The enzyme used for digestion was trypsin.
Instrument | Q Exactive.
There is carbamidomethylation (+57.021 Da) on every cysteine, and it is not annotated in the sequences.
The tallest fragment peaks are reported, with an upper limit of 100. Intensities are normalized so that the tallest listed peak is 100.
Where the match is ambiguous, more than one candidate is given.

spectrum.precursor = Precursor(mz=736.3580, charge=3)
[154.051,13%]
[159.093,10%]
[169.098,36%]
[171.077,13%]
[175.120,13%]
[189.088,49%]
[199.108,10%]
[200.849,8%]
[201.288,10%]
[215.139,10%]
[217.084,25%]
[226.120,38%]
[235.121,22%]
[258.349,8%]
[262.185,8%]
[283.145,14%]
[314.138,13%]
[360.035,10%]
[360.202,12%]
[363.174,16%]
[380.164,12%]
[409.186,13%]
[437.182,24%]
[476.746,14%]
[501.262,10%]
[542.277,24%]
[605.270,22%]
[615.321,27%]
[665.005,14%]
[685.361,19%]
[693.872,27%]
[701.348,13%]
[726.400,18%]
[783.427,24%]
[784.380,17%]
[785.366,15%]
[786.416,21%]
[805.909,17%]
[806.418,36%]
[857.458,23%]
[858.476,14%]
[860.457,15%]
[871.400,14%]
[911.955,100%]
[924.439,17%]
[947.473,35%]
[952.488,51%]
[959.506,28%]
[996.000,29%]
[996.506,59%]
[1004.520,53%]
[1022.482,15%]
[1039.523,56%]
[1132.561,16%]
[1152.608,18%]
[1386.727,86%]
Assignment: SEPAPDSHPHLSPEALGYFR
Confidence: 0.90
Bond coverage: 11 of 19 | Measured neutral mass: 2206.052 Da | Order taken from the database: S1-E2, P5-D6, S7-H8, P9-H10, P13-E14, A15-L16, G17-F19
Labelled peaks: 169.098 [PA internal]; 175.120 [y1]; 189.088 [a2]; 217.084 [b2]; 235.121 [HP internal]; 314.138 [b3]; 437.182 [PDSH internal]; 542.277 [y4]; 605.270 [PAPDSH internal]; 685.361 [y12-NH3++]; 693.872 [y12++]; 726.400 [y6]; 805.909 [y14++]; 911.955 [y16++]; 947.473 [y17++]; 952.488 [y8]; 996.000 [y18++]; 996.506 [y18++ isotope]; 1039.523 [y9]; 1152.608 [y10]; 1386.727 [y12]
Probably co-isolated: ELPQFATGENLPR/2 at m/z 736.39, with 615.321 [b5]; 786.416 [y7]; 857.458 [y8]; 1004.520 [y9]